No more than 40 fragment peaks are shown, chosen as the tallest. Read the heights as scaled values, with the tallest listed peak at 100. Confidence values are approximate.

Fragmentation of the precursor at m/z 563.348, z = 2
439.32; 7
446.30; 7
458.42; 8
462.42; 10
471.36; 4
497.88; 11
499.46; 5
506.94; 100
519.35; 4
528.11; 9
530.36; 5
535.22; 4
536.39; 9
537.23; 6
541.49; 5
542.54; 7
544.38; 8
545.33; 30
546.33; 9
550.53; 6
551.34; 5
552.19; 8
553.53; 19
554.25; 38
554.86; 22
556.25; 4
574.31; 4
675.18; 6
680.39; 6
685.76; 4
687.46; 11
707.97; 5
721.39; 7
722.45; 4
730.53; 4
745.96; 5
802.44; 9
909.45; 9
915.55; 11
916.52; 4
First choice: IPLDLKPTTK (99%)
Mods: none
Molecular formula: C52H92N12O15
Theoretical neutral mass: 1124.6805 Da
Explained intensity: 50%
Backbone bonds with an ion: 6 of 9
Precursor neutral mass: 1124.681 Da
Residues whose order the peaks leave open: P7-K10
Ion assignments:
506.94	y9++
554.25	precursor-H2O++
497.88	y9-H2O++
915.55	y8+
687.46	y6+
802.44	y7+
458.42	y8++
439.32	b4+
446.30	y4+
680.39	b6+
574.31	y5+
556.25	y5-H2O+
916.52	y8+ iso1

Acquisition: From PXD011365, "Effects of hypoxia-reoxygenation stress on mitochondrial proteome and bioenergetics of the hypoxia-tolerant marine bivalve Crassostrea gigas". This one is from Magallana gigas. Sample details: material: gill mitochondria; extract: phosphoprotein-enriched mitochondrial proteins. Protease: trypsin. Fragment m/z values are accurate only to about 0.5.